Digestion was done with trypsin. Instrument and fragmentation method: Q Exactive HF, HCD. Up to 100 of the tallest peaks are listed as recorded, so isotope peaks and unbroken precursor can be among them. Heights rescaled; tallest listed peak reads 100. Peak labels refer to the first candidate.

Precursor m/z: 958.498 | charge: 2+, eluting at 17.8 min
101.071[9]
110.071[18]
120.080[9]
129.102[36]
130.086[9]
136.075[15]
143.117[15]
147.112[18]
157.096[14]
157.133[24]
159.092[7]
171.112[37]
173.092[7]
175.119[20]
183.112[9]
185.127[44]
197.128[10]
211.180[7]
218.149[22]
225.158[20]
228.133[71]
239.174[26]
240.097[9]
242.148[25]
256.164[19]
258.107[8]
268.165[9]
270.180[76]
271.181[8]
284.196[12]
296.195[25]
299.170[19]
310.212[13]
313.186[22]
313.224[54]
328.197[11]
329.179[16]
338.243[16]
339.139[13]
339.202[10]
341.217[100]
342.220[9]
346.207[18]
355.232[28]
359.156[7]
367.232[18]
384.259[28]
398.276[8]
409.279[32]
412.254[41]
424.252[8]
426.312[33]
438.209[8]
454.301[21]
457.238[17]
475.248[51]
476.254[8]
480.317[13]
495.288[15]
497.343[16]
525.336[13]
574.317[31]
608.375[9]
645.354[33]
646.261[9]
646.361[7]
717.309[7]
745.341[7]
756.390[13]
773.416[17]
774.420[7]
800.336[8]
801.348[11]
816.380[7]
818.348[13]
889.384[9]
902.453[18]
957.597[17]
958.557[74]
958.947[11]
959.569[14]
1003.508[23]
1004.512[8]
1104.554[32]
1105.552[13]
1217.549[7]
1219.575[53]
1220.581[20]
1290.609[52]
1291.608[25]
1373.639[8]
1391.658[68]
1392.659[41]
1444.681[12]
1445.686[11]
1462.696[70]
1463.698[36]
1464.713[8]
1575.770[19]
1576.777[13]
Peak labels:
* 147.112 = y1 +K
* 218.149 = y2 +A
* 346.207 = y3 +Q
* 475.248 = y4 +E
* 574.317 = y5 +V
* 645.354 = y6 +A
* 773.416 = y7 +Q
* 902.453 = y8 +E
* 1003.508 = y9 +T
* 1104.554 = y10 +T
* 1219.575 = y11 +D
* 1290.609 = y12 +A
* 1391.658 = y13 +T
* 1462.696 = y14 +A
* 1575.770 = y15 +L
* 171.112 = b2 +LG
* 270.180 = b3 +V
* 341.217 = b4 +A
* 454.301 = b5 +L
* 525.336 = b6 +A
* 129.102 = y1-H2O
* 130.086 = y1-NH3
* 328.197 = y3-H2O
* 329.179 = y3-NH3
* 457.238 = y4-H2O
* 756.390 = y7-NH3
* 1373.639 = y13-H2O
* 1444.681 = y14-H2O
* 608.375 = b7-H2O
* 143.117 = a2
* 313.224 = a4
* 497.343 = a6
* 157.096 = internal GV
* 157.133 = internal AL-CO
* 173.092 = internal AT
* 185.127 = internal AL
* 228.133 = internal GVA
* 240.097 = internal EQ-H2O
* 256.164 = internal ALA
* 258.107 = internal EQ
* 284.196 = internal VAL
* 299.170 = internal QAV
* 355.232 = internal VALA
* 359.156 = internal TEQ
* 101.071 = Q immonium
* 271.181 = b3 isotope
* 342.220 = b4 isotope
* 476.254 = y4 isotope
* 646.361 = y6 isotope
* 774.420 = y7 isotope
* 1004.512 = y9 isotope
* 1105.552 = y10 isotope
* 1220.581 = y11 isotope
* 1291.608 = y12 isotope
* 1392.659 = y13 isotope
* 1445.686 = y14-H2O isotope
* 1463.698 = y14 isotope
* 1464.713 = y14 2nd isotope
* 1576.777 = y15 isotope
Interpretation: LGVALATADTTEQAVEQAK
Est. probability: 0.99
Elemental formula: C81H138N22O31 | Share of listed intensity explained: 69% | Bond coverage: 17 of 18 | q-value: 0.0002 | Residues the ladder does not order: L1-G2